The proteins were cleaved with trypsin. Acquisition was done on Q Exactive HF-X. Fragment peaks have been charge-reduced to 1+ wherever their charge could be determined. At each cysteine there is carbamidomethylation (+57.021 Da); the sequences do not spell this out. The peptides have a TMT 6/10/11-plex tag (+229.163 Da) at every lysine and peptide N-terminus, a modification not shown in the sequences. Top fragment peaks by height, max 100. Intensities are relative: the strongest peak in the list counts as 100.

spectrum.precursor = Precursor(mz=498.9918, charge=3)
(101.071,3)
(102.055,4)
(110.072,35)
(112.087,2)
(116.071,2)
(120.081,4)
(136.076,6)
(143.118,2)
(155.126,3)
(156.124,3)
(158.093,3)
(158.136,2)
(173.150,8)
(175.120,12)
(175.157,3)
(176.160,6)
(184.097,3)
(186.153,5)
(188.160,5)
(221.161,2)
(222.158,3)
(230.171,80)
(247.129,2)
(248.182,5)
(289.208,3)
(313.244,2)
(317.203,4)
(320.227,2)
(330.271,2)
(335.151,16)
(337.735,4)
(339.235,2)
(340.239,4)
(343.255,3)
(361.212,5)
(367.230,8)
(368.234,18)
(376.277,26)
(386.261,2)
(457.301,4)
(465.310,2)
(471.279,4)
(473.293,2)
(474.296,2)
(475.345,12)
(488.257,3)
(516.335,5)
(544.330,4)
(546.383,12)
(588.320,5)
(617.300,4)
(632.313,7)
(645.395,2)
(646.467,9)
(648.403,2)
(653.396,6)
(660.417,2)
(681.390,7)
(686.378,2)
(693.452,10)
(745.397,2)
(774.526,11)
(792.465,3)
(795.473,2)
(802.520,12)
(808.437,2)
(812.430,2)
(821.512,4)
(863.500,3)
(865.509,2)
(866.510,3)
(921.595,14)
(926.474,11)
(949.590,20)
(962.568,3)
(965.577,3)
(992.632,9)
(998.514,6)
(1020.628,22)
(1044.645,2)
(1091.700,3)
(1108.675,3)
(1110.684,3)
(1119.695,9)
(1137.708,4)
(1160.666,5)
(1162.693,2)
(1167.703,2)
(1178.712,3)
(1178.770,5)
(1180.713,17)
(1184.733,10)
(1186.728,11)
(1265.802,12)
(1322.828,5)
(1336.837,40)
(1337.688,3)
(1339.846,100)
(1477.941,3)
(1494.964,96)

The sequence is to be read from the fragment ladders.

Neutral mass 1493.954 Da (precursor m/z 498.9918, 3+).

y-ion ladder, read starting at the C-terminus, from H2O plus a proton (19.018):
y1 376.277: +357.259 = K(+229.16)
y2 475.345: +99.068 = V
y3 546.383: +71.038 = A
y4 693.452: +147.069 = F
y5 821.512: +128.060 = Q
y6 1178.770: +357.258 = K(+229.16)
MH+ minus the last y ion: 316.19 = S with the terminal +229.16

b series read N-terminus first; origin at a proton (1.007):
b1 317.203: +316.196 = S with the terminal +229.16
b3 802.520: +485.317 = possibly K(+229.16) + Q (order not shown)
b4 949.590: +147.070 = F
b5 1020.628: +71.038 = A
b6 1119.695: +99.067 = V
MH+ - H2O - last b ion: 357.26 = K(+229.16)

Record: peptide SKQFAVK, matched; mass 1493.954 Da, calculated.

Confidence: 99%
Fragment annotation: 101.071 imm. Q | 120.081 imm. F | 230.171 intact tag | 289.208 a1 | 317.203 b1 | 337.735 b2++ | 376.277 y1 | 475.345 y2 | 546.383 y3 | 646.467 a2 | 693.452 y4 | 774.526 a3 | 802.520 b3 | 821.512 y5 | 921.595 a4 | 949.590 b4 | 992.632 a5 | 1020.628 b5 | 1091.700 a6 | 1119.695 b6 | 1178.770 y6 | 1494.964 precursor